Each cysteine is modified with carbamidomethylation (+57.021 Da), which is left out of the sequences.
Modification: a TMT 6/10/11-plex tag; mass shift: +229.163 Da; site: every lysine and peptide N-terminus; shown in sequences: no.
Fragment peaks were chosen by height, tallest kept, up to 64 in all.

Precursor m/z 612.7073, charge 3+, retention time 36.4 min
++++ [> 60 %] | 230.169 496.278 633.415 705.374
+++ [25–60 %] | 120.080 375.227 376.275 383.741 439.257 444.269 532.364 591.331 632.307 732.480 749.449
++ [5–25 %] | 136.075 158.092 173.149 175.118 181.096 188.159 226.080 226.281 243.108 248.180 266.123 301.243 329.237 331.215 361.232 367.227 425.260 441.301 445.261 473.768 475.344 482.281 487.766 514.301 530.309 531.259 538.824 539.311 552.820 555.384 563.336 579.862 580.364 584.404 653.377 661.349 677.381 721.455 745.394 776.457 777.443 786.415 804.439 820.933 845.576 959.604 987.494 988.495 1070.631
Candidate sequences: {"TIPAHQNLVTGVK": "99%"}
Modified residues: only the fixed ones | Formula: C77[13C]8H144N20[15N]2O22 | Calculated monoisotopic mass: 1835.1035 Da | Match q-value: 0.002 | Protein: U4/U6 small nuclear ribonucleoprotein Prp4 (PRPF4, O43172) | Location: 444-456 | Protein's organism: Homo sapiens | Order not fixed by the main ion series: I2-H5
Peaks accounted for:
mz,ion
230.169,whole tag
331.215,b_1
375.227,b_5++
376.275,y_1
439.257,b_6++
475.344,y_2
487.766,b_7-NH3++
496.278,b_7++
532.364,y_3
552.820,b_8++
633.415,y_4
721.455,a_5
732.480,y_5
749.449,b_5
959.604,y_7
1070.631,y_8-NH3

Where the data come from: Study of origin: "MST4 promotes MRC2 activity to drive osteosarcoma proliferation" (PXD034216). Sample from Homo sapiens. Conditions of this sample: strain: SaOS-2; material: osteosarcoma cells; tmt mix: MST4 overexpression and empty vector control, three replicates each. Digested with trypsin. Measured on Orbitrap Fusion (HCD).